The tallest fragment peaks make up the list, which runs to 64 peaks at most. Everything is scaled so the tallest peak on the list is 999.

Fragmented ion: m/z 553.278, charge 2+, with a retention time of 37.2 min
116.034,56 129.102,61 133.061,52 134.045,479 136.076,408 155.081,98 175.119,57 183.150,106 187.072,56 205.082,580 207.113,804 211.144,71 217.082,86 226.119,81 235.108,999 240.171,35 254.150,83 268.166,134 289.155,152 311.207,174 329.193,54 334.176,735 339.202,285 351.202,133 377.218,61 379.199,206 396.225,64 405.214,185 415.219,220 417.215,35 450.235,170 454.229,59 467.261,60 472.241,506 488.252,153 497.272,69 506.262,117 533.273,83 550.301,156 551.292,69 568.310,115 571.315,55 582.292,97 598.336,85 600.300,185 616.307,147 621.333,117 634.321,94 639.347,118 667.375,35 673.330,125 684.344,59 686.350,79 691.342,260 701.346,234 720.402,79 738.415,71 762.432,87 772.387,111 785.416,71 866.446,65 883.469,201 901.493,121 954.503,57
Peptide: AYVATQGPLAN(+0.98) (secure)
Formula: C49H76N12O17
Calculated mass: 1104.5451 Da
Cleavages seen: 8 of 10
Organism: Homo sapiens
Order not fixed by the main ion series: A1-Y2, P8-L9
Peak annotations:
ion	m/z
y1-H2O	116.034
y1	134.045
immonium Y	136.076
internal-GP	155.081
internal-PL-CO	183.150
y2-H2O	187.072
y2	205.082
a2	207.113
internal-PL	211.144
b2	235.108
internal-GPL	268.166
b3	334.176
internal-GPLA	339.202
a4	377.218
internal-QGPL	396.225
b4	405.214
y4	415.219
y5	472.241
b5-H2O	488.252
b5	506.262
y6	600.300
b6-H2O	616.307
b6	634.321
b7-H2O	673.330
b7	691.342
y7	701.346
y8	772.387
b9-H2O	883.469
b10-H2O	954.503

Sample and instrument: Organism(s): Homo sapiens. Frag. method: HCD.